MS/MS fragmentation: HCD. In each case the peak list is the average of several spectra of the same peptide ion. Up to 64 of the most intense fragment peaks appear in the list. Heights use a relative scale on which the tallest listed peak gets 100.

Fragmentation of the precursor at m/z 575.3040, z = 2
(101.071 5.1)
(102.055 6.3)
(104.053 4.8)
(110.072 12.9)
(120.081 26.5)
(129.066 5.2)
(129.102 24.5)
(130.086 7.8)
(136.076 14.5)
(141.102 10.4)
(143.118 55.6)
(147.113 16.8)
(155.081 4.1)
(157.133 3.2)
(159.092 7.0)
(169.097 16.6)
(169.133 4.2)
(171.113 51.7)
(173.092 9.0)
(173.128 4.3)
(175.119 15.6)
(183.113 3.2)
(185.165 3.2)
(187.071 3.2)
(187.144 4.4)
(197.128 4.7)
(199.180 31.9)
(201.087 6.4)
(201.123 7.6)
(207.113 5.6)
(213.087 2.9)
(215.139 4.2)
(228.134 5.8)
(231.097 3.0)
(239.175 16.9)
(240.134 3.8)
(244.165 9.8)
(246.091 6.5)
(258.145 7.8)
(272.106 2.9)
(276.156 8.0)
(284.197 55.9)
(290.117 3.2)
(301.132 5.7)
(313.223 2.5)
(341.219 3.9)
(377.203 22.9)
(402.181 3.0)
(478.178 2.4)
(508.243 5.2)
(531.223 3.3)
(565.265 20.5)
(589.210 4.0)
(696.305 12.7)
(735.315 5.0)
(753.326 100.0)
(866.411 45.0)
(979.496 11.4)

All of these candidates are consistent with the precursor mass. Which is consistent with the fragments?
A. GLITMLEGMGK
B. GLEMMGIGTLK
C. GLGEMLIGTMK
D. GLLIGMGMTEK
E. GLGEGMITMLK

D = GLLIGMGMTEK. b and y ions that find a matching peak: 5 for A, 3 for B, 4 for C, 11 for D and 4 for E.

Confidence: high
Labelled peaks: {"753.326": "y7", "284.197": "b3", "143.118": "a2", "171.113": "b2", "866.411": "y8", "129.102": "y1-18", "377.203": "y3", "565.265": "y5", "147.113": "y1", "696.305": "y6", "979.496": "y9", "276.156": "y2", "130.086": "y1-17", "258.145": "y2-18", "246.091": "int(GMG)", "102.055": "imm E", "508.243": "y4", "735.315": "y7-18", "104.053": "imm M", "290.117": "int(GMT)", "231.097": "int(TE)", "213.087": "int(TE-18)", "272.106": "int(GMT-18)"}